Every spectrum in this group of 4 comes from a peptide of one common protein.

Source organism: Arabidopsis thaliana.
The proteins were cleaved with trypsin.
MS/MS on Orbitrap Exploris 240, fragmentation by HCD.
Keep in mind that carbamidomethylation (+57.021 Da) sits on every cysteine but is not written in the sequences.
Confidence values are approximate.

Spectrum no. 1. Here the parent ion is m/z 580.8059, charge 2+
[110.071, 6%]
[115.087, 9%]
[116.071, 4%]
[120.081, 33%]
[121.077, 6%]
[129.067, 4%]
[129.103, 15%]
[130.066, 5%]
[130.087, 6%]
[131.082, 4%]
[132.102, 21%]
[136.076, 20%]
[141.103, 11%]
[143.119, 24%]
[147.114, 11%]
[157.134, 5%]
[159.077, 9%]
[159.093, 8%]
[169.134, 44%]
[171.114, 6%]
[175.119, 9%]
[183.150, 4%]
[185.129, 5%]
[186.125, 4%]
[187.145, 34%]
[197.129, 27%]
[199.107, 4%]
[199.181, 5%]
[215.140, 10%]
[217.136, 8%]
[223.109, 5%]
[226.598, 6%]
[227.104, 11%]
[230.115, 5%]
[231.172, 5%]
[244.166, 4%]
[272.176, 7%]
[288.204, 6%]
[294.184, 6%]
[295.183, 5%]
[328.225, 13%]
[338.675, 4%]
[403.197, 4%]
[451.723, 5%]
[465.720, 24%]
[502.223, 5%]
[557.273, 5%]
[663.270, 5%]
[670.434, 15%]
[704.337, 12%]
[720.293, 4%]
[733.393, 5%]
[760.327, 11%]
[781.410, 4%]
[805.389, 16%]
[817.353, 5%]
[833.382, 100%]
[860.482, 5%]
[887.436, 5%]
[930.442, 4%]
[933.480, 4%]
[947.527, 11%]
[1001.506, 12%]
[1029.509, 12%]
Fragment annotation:
m/z 833.382: b7
m/z 120.081: immonium F
m/z 465.720: b8^2+
m/z 143.119: a2
m/z 132.102: y1
m/z 805.389: a7
m/z 328.225: y3
m/z 704.337: b6
m/z 1001.506: a9
m/z 1029.509: b9
m/z 171.114: b2
m/z 231.172: y2
m/z 557.273: b5
m/z 930.442: b8
Candidate: GIDRDFEPVL - firm, 99%

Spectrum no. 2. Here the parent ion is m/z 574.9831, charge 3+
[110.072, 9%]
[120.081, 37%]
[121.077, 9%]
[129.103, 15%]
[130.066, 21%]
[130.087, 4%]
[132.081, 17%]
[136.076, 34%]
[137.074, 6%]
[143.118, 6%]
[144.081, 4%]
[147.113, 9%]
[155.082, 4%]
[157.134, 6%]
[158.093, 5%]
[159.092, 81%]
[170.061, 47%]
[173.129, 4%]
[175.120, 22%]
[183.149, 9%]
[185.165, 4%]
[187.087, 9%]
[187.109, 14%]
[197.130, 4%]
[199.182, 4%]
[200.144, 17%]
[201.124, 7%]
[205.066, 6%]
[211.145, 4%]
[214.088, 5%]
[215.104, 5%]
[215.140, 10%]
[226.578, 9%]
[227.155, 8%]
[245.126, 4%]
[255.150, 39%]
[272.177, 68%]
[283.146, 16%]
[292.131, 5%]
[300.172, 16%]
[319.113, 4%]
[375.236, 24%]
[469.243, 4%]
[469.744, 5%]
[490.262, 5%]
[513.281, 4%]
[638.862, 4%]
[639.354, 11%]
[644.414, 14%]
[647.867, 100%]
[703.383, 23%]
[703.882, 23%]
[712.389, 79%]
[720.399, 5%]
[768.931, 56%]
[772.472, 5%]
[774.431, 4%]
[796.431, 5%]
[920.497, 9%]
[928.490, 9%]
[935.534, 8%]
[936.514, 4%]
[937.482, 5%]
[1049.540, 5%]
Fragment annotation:
m/z 647.867: y12^2+
m/z 159.092: immonium W
m/z 712.389: y13^2+
m/z 272.177: a2
m/z 768.931: y14^2+
m/z 375.236: y3
m/z 703.882: y13-NH3^2+
m/z 703.383: y13-H2O^2+
m/z 175.120: y1
m/z 300.172: b2
m/z 639.354: b5
m/z 928.490: y9
m/z 183.149: int(PL-CO)
m/z 201.124: int(LS)
m/z 490.262: y4
m/z 158.093: y1-NH3
m/z 638.862: y12-H2O^2+
m/z 211.145: int(PL)
m/z 173.129: int(LS-CO)
m/z 155.082: int(GP)
m/z 245.126: y2-NH3
Candidate: WLEPLRGPNGLDLSR - firm, 99%

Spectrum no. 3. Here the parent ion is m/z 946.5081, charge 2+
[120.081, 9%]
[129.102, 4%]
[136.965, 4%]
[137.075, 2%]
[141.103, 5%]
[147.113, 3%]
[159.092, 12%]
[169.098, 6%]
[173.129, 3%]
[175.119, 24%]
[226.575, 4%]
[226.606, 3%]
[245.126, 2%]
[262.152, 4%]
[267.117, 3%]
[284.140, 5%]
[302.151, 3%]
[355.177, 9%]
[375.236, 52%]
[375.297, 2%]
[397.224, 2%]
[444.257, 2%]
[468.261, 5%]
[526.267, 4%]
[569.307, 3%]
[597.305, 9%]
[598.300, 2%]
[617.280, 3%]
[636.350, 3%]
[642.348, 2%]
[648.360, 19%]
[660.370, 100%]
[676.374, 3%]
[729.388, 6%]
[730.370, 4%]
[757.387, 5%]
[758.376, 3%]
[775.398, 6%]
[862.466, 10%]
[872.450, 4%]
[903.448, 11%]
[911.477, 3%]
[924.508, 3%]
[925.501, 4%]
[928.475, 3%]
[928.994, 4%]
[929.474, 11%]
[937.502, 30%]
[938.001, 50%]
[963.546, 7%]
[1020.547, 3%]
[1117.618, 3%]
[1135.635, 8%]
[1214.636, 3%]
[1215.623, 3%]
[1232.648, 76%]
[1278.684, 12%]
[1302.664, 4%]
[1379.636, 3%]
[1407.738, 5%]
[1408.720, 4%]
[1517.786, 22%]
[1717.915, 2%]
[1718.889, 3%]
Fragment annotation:
m/z 660.370: y6
m/z 1232.648: b11
m/z 375.236: y3
m/z 938.001: p-NH3^2+
m/z 937.502: p-H2O^2+
m/z 175.119: y1
m/z 1517.786: b14
m/z 648.360: y12^2+
m/z 159.092: immonium W
m/z 1278.684: y12-NH3
m/z 929.474: y9
m/z 862.466: y15^2+
m/z 597.305: b5
m/z 355.177: b3
m/z 963.546: b8
m/z 775.398: y7
m/z 169.098: b2
m/z 1407.738: y13-NH3
m/z 141.103: a2
m/z 468.261: b4
m/z 284.140: int(PW)
m/z 757.387: y7-H2O
m/z 872.450: y8
m/z 262.152: y2
m/z 526.267: int(PWLE)
m/z 758.376: y7-NH3
m/z 636.350: int(PLRGPN(deam))
m/z 1215.623: b11-NH3
m/z 1214.636: b11-H2O
m/z 569.307: a5
m/z 1117.618: b10
m/z 245.126: y2-NH3
m/z 397.224: int(PWL)
Candidate: APWLEPLRGPN(deam)GLDLSR - firm, 99%

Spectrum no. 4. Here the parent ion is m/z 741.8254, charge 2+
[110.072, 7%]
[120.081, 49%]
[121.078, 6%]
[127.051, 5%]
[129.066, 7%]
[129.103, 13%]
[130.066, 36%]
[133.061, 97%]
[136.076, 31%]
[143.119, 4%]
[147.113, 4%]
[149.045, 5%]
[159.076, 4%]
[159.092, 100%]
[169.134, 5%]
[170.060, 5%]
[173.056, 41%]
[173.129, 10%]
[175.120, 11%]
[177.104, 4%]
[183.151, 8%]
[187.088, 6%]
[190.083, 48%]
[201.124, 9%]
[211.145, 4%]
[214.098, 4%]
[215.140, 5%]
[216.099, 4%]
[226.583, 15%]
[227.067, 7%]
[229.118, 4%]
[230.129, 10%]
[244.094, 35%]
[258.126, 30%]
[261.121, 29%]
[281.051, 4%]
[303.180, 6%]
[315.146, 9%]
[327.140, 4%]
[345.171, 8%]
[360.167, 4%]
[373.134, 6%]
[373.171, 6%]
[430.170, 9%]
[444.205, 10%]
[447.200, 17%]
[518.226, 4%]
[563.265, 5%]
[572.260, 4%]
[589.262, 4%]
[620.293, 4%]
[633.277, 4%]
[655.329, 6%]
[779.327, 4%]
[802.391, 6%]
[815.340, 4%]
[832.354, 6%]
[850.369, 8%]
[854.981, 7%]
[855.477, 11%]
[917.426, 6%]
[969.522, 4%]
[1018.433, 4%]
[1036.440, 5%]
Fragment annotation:
m/z 159.092: immonium W
m/z 133.061: y1
m/z 120.081: immonium F
m/z 190.083: y2
m/z 173.056: y2-NH3
m/z 244.094: b2
m/z 258.126: int(AW)
m/z 261.121: y3
m/z 447.200: y4
m/z 444.205: int(AWW)
m/z 230.129: int(AW-CO)
m/z 430.170: y4-NH3
m/z 315.146: int(WAG)
m/z 850.369: b8
m/z 227.067: b2-NH3
m/z 129.066: int(AG)
m/z 373.134: b3
m/z 832.354: b8-H2O
m/z 1036.440: b9
m/z 159.076: int(TG)
m/z 779.327: b7
m/z 216.099: a2
m/z 633.277: y5
m/z 1018.433: b9-H2O
Candidate: DQETTGFAWWAGN - firm, 99%

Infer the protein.
Photosystem II CP43 reaction center protein (psbC, P56778).

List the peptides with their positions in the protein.
DQETTGFAWWAGN (27-39), APWLEPLRGPNGLDLSR (363-379), WLEPLRGPNGLDLSR (365-379), GIDRDFEPVL (458-467).

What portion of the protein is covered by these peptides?
Covered residues: 40/473 (8%).